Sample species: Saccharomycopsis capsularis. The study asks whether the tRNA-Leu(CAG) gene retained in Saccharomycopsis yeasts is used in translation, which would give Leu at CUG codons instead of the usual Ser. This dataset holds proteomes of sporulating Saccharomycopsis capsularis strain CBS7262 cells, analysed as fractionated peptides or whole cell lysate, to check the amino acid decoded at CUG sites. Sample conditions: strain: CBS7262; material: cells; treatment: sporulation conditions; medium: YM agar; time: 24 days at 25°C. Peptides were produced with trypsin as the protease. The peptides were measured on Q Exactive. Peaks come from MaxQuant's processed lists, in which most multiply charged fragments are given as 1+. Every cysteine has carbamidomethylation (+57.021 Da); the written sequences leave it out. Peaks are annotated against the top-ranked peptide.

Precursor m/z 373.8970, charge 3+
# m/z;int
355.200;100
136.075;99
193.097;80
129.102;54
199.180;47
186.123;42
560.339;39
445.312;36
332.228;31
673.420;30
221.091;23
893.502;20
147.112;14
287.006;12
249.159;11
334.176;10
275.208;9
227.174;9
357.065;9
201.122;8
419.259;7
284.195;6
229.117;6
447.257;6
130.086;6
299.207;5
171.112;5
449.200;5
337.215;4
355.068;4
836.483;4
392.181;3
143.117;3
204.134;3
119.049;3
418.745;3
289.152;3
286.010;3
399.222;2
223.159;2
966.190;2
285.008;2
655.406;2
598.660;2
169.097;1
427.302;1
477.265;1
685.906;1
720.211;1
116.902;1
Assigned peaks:
y1-H2O 129.10
y1-NH3 130.09
Imm-Y 136.08
int. LG-CO 143.12
y1 147.11
int. LG 171.11
int. GK 186.12
int. GY-CO 193.10
a2 199.18
int. ID-CO 201.12
int. GY 221.09
y4 2+ 223.16
b2 227.17
int. ID 229.12
y2 275.21
b3 284.20
int. IGK 299.21
y3 332.23
int. LGY 334.18
y6 2+ 337.22
int. YID 392.18
int. IDIG 399.22
y7 2+ 418.75
y4-H2O 427.30
y4 445.31
b4 447.26
int. GYID 449.20
b5 560.34
y6-H2O 655.41
y6 673.42
y7 836.48
y8 893.50
Peptide candidates:
#1 ILGYIDIGKK	99%
Modifications: none | Formula: C53H90N12O14 | Theoretical neutral mass: 1118.6699 Da | Error: -0.7 ppm | Matched intensity: 79% | Bonds covered: 8 of 9 | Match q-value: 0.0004